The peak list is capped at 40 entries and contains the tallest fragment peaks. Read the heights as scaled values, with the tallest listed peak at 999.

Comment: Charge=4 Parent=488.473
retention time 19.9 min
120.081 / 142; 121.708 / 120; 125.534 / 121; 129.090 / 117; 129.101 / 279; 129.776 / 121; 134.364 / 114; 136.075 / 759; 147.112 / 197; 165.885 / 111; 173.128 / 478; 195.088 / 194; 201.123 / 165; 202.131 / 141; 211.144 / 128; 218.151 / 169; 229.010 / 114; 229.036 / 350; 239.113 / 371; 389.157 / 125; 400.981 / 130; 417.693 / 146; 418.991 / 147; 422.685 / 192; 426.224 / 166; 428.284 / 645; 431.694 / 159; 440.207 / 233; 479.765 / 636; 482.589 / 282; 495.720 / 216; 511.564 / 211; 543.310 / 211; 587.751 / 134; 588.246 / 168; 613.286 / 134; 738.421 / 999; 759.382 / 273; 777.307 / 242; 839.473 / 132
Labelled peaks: y1 147.112; y2 218.151; y4 428.284; y5 543.310; y7 759.382; b2 195.088; b8^2 431.694; b9^2 495.720; y1-H2O 129.101; y2-NH3 201.123; b8-H2O^2 422.685; b11-H2O^2 587.751; b11-NH3^2 588.246
Proposed peptides:
* GHKHEDGTQSDSEDPLAK, fairly confident
Modified residues: none
Molecular formula: C79H123N25O33
Calculated monoisotopic mass: 1949.8715 Da
Protein match: Centrosomal protein of 170 kDa protein B (CEP170B, Q9Y4F5)
Position in protein: 351-368

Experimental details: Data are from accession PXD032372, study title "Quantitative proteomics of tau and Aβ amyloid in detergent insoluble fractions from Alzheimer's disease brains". The sample material stems from Homo sapiens. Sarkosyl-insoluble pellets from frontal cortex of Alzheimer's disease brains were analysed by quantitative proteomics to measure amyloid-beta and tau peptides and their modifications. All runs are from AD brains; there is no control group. Sample details: material: frontal cortex; clinical group: Alzheimer's disease. The digesting enzyme was trypsin. Data were collected with HCD fragmentation on Orbitrap Eclipse.